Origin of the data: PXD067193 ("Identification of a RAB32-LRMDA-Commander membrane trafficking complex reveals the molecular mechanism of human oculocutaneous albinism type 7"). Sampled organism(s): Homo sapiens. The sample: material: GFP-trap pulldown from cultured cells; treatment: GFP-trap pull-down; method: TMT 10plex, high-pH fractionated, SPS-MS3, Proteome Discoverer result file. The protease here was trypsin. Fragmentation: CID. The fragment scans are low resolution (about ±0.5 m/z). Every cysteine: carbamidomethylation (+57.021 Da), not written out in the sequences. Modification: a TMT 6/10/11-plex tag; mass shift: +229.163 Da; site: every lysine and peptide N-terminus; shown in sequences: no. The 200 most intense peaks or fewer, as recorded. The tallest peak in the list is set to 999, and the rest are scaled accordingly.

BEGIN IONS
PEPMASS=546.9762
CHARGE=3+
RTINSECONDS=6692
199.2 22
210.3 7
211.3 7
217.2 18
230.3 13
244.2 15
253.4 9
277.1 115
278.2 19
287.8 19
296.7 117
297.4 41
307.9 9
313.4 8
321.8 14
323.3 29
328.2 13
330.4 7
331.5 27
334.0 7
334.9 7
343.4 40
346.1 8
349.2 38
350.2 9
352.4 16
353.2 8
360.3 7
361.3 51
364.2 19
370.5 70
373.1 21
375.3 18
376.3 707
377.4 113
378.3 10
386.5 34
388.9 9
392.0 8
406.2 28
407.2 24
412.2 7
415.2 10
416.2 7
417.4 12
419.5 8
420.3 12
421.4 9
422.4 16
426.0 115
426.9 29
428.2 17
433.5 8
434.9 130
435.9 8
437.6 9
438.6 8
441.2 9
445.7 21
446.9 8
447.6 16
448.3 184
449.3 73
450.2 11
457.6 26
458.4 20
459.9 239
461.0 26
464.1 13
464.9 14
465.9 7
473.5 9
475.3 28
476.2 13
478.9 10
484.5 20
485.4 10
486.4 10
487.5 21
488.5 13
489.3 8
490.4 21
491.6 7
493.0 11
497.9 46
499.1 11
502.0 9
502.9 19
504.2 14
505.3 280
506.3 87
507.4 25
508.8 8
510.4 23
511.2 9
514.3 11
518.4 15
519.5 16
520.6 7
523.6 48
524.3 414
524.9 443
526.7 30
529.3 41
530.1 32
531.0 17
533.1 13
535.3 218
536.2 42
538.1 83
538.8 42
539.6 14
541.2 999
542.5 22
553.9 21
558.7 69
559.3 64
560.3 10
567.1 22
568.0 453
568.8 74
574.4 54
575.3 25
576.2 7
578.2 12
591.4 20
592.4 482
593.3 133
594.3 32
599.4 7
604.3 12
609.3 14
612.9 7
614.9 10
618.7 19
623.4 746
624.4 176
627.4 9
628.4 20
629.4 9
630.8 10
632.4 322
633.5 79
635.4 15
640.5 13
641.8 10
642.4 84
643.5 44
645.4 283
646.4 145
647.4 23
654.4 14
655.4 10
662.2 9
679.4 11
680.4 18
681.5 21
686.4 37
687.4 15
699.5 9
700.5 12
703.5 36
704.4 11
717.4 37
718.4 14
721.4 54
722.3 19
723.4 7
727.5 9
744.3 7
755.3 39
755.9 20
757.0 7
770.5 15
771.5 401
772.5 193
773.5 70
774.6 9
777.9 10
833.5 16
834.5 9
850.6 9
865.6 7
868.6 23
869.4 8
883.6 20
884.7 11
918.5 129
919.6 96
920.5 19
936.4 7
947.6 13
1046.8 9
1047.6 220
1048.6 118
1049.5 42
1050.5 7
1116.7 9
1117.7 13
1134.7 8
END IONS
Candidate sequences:
  LWIEFESEK 99%
Formula: C72[13C]8H121N13[15N]2O21; Calculated monoisotopic mass: 1637.9071 Da; Precursor error: -0.2 ppm; Intensity explained: 60%; Source protein: E3 ubiquitin-protein ligase NEDD4-like (NEDD4L, Q96PU5); Protein positions: 648-656
Matched peaks:
296.7 → y3^2+
361.3 → y4^2+
376.3 → y1
377.4 → y1 isotope
426.0 → y5-H2O^2+
434.9 → y5^2+
459.9 → b5^2+
505.3 → y2
506.3 → y2 isotope
524.3 → b6^2+
529.3 → b2
541.2 → precursor-H2O^3+
568.0 → b7^2+
574.4 → y3-H2O
575.3 → y3-H2O isotope
592.4 → y3
593.3 → y3 isotope
623.4 → b8-H2O^2+
632.4 → b8^2+
642.4 → b3
643.5 → b3 isotope
721.4 → y4
722.3 → y4 isotope
771.5 → b4
772.5 → b4 isotope
868.6 → y5
869.4 → y5 isotope
918.5 → b5
919.6 → b5 isotope
1047.6 → b6
1048.6 → b6 isotope